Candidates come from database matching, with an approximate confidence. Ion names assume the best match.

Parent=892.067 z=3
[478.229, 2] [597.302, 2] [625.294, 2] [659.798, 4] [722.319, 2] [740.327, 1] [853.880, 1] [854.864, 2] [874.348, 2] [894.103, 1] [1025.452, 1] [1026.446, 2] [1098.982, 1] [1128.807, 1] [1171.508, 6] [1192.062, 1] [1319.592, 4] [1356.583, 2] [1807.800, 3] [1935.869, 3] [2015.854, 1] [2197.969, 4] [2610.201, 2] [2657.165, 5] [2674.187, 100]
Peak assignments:
ion	m/z
b5	478.23
a6	597.30
b6	625.29
y12++	659.80
b7-NH3	722.32
y16++	853.88
y8	874.35
y19++	1025.45
y20++	1098.98
y11	1171.51
b13	1356.58
y17	1807.80
y18	1935.87
p	2674.19
Top hit: LGGSYFNQTASTEFPTVGGHDAM(+15.99)DR
Match probability: 0.90
Competing matches: -
Modifications: oxidation on M23
Molecular formula: C114H168N32O41S
Share of listed intensity explained: 84%
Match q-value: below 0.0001
From protein: Outer membrane protein beta-barrel domain-containing protein (BKM63_07515, A0A1J7CAI1)
Position in protein: 32-56
Organism: Flavobacterium johnsoniae
Measured neutral mass: 2673.179 Da

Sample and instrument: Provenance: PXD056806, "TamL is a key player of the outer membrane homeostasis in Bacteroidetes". The sample is from Flavobacterium johnsoniae. Recorded for this sample: medium: CYE medium. Proteolysis was carried out with trypsin. What were the spectra measured on? timsTOF Pro.